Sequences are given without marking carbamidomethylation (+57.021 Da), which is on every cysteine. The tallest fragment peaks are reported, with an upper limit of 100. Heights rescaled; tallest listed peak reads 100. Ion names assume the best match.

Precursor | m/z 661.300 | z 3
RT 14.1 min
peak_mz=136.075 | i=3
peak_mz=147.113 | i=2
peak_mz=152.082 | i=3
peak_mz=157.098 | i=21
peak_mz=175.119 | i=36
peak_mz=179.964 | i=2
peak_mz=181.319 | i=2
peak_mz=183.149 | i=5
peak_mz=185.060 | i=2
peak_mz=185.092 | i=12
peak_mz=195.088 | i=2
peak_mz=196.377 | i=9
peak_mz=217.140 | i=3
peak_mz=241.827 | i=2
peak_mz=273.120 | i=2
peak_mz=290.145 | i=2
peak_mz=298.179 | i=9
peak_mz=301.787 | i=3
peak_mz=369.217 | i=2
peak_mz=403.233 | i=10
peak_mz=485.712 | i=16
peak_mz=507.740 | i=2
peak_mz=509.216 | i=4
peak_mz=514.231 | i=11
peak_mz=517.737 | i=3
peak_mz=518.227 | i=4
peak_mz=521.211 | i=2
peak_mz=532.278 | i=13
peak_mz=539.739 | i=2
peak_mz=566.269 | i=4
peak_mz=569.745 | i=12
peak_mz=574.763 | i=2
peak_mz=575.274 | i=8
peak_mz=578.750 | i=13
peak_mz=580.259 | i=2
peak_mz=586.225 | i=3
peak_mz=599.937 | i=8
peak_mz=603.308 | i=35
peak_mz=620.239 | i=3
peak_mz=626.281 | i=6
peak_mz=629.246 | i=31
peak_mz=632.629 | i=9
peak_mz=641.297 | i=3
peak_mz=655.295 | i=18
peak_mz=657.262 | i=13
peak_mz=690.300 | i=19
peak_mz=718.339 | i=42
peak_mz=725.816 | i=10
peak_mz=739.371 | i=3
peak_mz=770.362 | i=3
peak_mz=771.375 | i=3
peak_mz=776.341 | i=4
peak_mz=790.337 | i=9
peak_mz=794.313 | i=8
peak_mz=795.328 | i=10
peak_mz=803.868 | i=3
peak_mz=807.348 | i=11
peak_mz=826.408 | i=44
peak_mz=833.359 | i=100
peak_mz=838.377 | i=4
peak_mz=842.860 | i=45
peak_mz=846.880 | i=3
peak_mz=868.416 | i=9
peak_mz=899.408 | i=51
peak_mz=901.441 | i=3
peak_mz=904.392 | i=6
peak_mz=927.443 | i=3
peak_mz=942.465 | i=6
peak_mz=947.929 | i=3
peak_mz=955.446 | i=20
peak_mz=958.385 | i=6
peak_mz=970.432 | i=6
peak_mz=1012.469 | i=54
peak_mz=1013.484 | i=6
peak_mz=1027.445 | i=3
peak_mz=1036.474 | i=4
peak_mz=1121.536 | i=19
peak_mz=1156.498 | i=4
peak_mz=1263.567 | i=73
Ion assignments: [(175.119, "y1+"), (290.145, "y2+"), (403.233, "y3+"), (532.278, "y4+"), (603.308, "y5+"), (718.339, "y6+"), (833.359, "y7+"), (970.432, "y8+"), (485.712, "y8++"), (1027.445, "y9+"), (514.231, "y9++"), (1156.498, "y10+"), (578.750, "y10++"), (807.348, "y14++"), (842.860, "y15++"), (899.408, "y16++"), (599.937, "y16+++"), (947.929, "y17++"), (185.092, "b2+"), (298.179, "b3+"), (369.217, "b4+"), (826.408, "b8+"), (955.446, "b9+"), (1012.469, "b10+"), (575.274, "b11++"), (690.300, "b13++"), (725.816, "b14++"), (790.337, "b15++"), (846.880, "b16++"), (904.392, "b17++"), (273.120, "y2-NH3+"), (569.745, "y10-H2O++"), (566.269, "b11-H2O++"), (838.377, "b16-NH3++"), (157.098, "a2+"), (655.295, "precursor-H2O+++"), (195.088, "int(GH)")]
Possible identities:
1) SPLAERGDEGHDDAEIDR (confidence 0.99)
PTMs: none; Formula: C79H124N26O34; Theoretical neutral mass: 1980.8773 Da; Share of listed intensity explained: 70%; Cleavages seen: 14 of 17; Source protein: GYF domain-containing protein (SMACR_07280, A0A8S8ZI36); Residues: 490-507; Taxon: Sordaria macrospora; Observed mass: 1980.878 Da

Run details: The sample derives from Sordaria macrospora. The sample: strain: R19027 (wild type); genotype: wild type; genome: PRJNA391581; material: mycelium; time: 7 days; medium: BMM liquid medium; method: trypsin digestion, pH 8. Protein digestion was performed with trypsin.